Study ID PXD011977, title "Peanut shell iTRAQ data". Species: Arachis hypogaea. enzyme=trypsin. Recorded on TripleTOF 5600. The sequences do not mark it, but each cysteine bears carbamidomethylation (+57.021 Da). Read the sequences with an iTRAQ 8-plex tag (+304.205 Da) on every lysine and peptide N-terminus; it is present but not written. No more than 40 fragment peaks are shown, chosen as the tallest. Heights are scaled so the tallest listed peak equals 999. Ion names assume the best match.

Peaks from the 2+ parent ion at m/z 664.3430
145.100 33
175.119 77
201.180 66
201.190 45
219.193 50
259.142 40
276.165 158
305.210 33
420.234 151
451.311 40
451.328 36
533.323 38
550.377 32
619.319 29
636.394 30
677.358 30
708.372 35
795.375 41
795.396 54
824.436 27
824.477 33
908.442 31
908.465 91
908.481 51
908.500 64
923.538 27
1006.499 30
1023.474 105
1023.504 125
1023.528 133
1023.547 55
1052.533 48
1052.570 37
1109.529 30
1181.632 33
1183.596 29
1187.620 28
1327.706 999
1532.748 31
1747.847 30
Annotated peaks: 1327.706 is p, 276.165 is y(2), 420.234 is b(1), 175.119 is y(1), 795.396 is y(7), 908.481 is y(8), 259.142 is y(2)-NH3, 533.323 is b(2), 1052.570 is b(7), 708.372 is y(6), 305.210 is cleaved tag, 677.358 is b(4), 824.436 is b(5), 923.538 is b(6)
Best match: DLSGFVETR - 0.99
Modifications: only the fixed ones
Bond coverage: 8 of 8
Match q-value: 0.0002